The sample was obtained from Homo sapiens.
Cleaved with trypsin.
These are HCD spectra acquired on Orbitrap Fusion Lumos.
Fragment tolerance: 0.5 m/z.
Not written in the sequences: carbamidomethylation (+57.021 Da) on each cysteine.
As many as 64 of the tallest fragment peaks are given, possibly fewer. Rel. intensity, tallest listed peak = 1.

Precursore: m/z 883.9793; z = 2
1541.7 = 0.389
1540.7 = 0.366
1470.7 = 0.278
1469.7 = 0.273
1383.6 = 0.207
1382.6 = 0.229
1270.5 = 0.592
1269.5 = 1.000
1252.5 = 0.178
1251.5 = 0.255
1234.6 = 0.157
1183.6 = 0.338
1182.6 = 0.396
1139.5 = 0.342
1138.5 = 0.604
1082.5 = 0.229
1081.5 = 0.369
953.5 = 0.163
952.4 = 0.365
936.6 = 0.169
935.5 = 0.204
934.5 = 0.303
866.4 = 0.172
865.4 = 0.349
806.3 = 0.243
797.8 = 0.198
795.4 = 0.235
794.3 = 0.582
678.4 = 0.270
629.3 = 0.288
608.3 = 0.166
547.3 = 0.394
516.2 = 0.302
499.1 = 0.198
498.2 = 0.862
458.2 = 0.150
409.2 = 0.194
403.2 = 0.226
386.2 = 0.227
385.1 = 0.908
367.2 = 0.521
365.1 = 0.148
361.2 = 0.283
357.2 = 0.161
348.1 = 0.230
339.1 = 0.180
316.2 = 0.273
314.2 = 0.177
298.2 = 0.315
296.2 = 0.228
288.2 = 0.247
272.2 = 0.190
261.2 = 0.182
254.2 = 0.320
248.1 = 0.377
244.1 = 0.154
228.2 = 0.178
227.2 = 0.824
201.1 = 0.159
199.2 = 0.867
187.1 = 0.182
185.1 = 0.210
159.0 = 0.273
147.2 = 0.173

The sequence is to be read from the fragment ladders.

From precursor m/z 883.9793 and charge 2+, the neutral mass comes to 1765.944 Da.

y ions, from the C-terminus, starting at water plus a proton (19.018):
y1 147.2: +128.2 = K/Q
y2 248.1: +100.9 = T
y3 361.2: +113.1 = L/I
y4 547.3: +186.1 = W
y5 678.4: +131.1 = M
y6 806.3: +127.9 = K/Q
y7 934.5: +128.2 = K/Q
y8 1081.5: +147.0 = F
y9 1182.6: +101.1 = T
y10 1269.5: +86.9 = S
y11 1382.6: +113.1 = L/I
y12 1469.7: +87.1 = S
y13 1540.7: +71.0 = A
Between the last y ion and the whole peptide (MH+): 226.3 = perhaps E + P, or L/I + L/I (order unknown)

b series | from N-terminus | start H+ (1.007):
b2 227.2: +226.2 = perhaps E + P, or L/I + L/I (order unknown)
b3 298.2: +71.0 = A
b4 385.1: +86.9 = S
b5 498.2: +113.1 = L/I

Result: [226.2 Da]ASLSTF(K/Q)(K/Q)MWLT(K/Q), incomplete where a mass is shown. Each L may be isoleucine.

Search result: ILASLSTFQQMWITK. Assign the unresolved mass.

226.2 = IL (calculated 226.168)
Total: 1765.944 Da calculated, 1765.944 Da from the precursor.

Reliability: 99%
Ion assignments: y1 147.2 | Imm-W 159.0 | a2 199.2 | b2 227.2 | y2 248.1 | b3 298.2 | a4 357.2 | y3 361.2 | b4-H2O 367.2 | b4 385.1 | b4 isotope 386.2 | b5 498.2 | b5 isotope 499.1 | y4 547.3 | y5 678.4 | y6 806.3 | y7 934.5 | y7 isotope 935.5 | y8 1081.5 | y8 isotope 1082.5 | y9 1182.6 | y9 isotope 1183.6 | y10-H2O 1251.5 | y10 1269.5 | y10 isotope 1270.5 | y11 1382.6 | y11 isotope 1383.6 | y12 1469.7 | y12 isotope 1470.7 | y13 1540.7 | y13 isotope 1541.7